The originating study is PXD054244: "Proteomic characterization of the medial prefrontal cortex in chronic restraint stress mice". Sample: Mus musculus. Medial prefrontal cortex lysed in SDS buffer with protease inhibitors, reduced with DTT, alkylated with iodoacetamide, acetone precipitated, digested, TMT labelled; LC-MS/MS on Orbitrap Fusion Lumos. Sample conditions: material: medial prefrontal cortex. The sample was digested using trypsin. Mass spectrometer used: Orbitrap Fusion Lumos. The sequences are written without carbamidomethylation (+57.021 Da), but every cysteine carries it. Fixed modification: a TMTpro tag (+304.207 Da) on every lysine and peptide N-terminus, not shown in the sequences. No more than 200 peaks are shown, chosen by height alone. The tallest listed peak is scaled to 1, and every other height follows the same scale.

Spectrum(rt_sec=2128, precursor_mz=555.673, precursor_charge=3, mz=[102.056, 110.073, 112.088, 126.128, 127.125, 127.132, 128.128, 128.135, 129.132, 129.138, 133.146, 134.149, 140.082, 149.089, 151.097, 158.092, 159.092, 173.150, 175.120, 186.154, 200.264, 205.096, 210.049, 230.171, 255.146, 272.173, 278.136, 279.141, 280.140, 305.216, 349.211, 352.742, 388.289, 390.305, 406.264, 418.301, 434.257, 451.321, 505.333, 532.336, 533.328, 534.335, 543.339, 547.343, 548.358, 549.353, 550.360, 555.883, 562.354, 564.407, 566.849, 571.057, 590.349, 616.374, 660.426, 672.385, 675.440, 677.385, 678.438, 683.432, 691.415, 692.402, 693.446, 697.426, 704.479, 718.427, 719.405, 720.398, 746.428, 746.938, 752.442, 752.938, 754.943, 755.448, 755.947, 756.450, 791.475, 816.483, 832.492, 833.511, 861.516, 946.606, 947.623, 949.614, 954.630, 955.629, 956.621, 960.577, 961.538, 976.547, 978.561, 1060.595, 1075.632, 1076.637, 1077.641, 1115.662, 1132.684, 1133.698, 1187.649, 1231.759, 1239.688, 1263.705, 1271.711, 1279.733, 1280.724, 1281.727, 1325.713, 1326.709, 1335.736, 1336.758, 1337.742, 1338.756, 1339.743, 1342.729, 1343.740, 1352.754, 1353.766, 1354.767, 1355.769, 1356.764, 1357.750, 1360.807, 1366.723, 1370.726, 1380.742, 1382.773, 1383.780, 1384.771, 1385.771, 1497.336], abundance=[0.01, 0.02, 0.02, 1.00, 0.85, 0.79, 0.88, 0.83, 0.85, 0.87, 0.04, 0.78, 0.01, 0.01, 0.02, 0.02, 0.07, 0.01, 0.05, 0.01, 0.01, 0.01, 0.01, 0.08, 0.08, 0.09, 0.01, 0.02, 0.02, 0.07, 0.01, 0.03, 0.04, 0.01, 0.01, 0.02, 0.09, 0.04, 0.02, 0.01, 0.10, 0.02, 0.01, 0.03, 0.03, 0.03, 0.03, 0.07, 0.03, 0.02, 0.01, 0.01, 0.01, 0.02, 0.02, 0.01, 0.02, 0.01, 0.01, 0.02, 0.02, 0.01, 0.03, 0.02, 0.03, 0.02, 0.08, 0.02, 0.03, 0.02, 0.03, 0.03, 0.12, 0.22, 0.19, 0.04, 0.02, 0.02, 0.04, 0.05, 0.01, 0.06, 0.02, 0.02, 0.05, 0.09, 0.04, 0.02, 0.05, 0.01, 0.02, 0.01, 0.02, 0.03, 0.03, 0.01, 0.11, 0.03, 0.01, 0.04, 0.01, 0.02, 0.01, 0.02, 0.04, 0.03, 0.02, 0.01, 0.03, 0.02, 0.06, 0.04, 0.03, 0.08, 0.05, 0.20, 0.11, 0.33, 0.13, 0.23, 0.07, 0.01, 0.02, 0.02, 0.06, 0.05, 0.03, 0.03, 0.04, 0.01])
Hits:
1) EVWLEKPR [0.99]
Chemical formula: C65[13C]14H127N15[15N]4O19; Theoretical neutral mass: 1663.9907 Da; Explained intensity: 69%; Bond coverage: 7 of 7; Residues whose order the peaks leave open: none
What each peak is: immonium E 102.056, immonium R-NH3 112.088, reporter ion 126.128, reporter ion 127.125, reporter ion 127.132, reporter ion 128.128, reporter ion 128.135, reporter ion 129.132, reporter ion 129.138, reporter ion 133.146, reporter ion 134.149, y1-NH3 158.092, immonium W 159.092, y1 175.120, y2-NH3 255.146, y2 272.173, cleaved tag 305.216, y3²⁺ 352.742, a1 406.264, b1 434.257, a2 505.333, b2 533.328, b2 M+1 534.335, y6²⁺ 566.849, y7²⁺ 616.374, LEK internal 675.440, a3 691.415, b6²⁺ 697.426, y3 704.479, b3 719.405, y4-NH3 816.483, b4 832.492, y4 833.511, WLEK internal 861.516, y5 946.606, b5 961.538, y6-NH3 1115.662, y6 1132.684, y7 1231.759